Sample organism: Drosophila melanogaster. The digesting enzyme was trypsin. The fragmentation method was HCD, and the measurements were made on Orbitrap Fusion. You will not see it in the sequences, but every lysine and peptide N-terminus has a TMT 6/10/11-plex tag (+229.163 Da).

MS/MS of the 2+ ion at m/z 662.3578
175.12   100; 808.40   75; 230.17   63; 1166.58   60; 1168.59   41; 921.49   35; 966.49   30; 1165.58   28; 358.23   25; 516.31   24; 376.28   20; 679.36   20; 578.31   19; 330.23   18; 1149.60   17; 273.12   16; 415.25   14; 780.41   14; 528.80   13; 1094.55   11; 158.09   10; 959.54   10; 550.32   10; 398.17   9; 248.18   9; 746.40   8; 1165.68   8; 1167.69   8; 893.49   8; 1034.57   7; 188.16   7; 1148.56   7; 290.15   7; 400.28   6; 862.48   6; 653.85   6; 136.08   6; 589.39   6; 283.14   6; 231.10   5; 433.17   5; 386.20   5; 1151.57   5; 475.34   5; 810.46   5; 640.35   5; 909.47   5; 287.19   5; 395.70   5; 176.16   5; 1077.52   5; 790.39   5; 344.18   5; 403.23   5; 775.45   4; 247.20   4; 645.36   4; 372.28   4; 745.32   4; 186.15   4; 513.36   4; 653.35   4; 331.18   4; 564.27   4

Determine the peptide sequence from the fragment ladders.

For precursor m/z 662.3578 and charge 2+: neutral mass 1322.701 Da.

From the C-terminus, the y series, with water plus one proton (19.018) as its origin:
y1 175.12: +156.10 = R
y2 290.15: +115.03 = D
y3 403.23: +113.08 = L/I
y4 516.31: +113.08 = L/I
y5 645.36: +129.05 = E
y6 746.40: +101.04 = T
y7 909.47: +163.07 = Y
y8 966.49: +57.02 = G
From: last y ion; to: whole peptide (MH+); difference: 357.22 = Q with the terminal +229.16

b series, N-terminal residue first, counted from a proton (1.007):
b1 358.23: +357.22 = Q with the terminal +229.16
b2 415.25: +57.02 = G
b3 578.31: +163.06 = Y
b4 679.36: +101.05 = T
b5 808.40: +129.04 = E
b6 921.49: +113.09 = L/I
b7 1034.57: +113.08 = L/I
b8 1149.60: +115.03 = D
What is left from the last b ion to MH+ less water: 156.10 = R

The matched peptide is QGYTELIDR, calculated mass 1322.703 Da. The mass differences alone cannot distinguish L from I.

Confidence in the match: confident
Assigned peaks:
immonium Y	136.08
y1-NH3	158.09
y1	175.12
intact tag	230.17
internal-TE	231.10
y2-NH3	273.12
y2	290.15
a1	330.23
internal-TEL	344.18
b1	358.23
y3-NH3	386.20
y3	403.23
b2	415.25
y4	516.31
a3	550.32
b3	578.31
y5	645.36
p-H2O++	653.35
p-NH3++	653.85
b4	679.36
y6	746.40
a5	780.41
b5-H2O	790.39
b5	808.40
a6	893.49
y7	909.47
b6	921.49
y8	966.49
b7	1034.57
b8	1149.60